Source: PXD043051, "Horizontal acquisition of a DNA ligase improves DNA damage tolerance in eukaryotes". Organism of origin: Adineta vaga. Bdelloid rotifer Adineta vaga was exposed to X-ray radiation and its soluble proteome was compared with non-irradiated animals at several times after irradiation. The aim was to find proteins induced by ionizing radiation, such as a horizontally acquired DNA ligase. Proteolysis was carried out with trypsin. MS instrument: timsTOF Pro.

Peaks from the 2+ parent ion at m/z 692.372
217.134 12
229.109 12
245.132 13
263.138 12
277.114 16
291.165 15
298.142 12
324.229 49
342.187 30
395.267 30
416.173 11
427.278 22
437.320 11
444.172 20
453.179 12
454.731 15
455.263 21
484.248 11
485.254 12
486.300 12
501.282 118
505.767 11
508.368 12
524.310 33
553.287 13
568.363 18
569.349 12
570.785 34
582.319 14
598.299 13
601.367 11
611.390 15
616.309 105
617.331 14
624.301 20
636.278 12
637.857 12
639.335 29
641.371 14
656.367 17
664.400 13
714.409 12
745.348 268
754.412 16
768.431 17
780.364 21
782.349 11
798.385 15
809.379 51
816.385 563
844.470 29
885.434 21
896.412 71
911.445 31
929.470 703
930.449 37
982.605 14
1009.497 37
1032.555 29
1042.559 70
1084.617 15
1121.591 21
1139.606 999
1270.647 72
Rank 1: IMPIIAEDQTPR - 0.99
Mods: none
Share of listed intensity explained: 80%
Backbone bonds with an ion: 8 of 11
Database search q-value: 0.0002
Precursor neutral mass: 1382.729 Da
Order not fixed by the main ion series: Q9-R12
Fragment matches:
217.134 12 a2
229.109 12 none
245.132 13 b2
263.138 12 none
277.114 16 none
291.165 15 none
298.142 12 none
324.229 49 internal PII
342.187 30 b3
395.267 30 internal PIIA
416.173 11 none
427.278 22 none
437.320 11 none
444.172 20 internal AEDQ
453.179 12 none
454.731 15 none
455.263 21 b4
484.248 11 y4-NH3
485.254 12 none
486.300 12 none
501.282 118 y4
505.767 11 none
508.368 12 none
524.310 33 internal PIIAE
553.287 13 none
568.363 18 none
569.349 12 none
570.785 34 none
582.319 14 none
598.299 13 y5-H2O
601.367 11 none
611.390 15 none
616.309 105 y5
617.331 14 none
624.301 20 none
636.278 12 none
637.857 12 none
639.335 29 internal PIIAED
641.371 14 none
656.367 17 none
664.400 13 none
714.409 12 none
745.348 268 y6
754.412 16 none
768.431 17 b7
780.364 21 none
782.349 11 none
798.385 15 y7-H2O
809.379 51 none
816.385 563 y7
844.470 29 none
885.434 21 none
896.412 71 none
911.445 31 none
929.470 703 y8
930.449 37 none
982.605 14 none
1009.497 37 none
1032.555 29 none
1042.559 70 y9
1084.617 15 none
1121.591 21 y10-H2O
1139.606 999 y10
1270.647 72 y11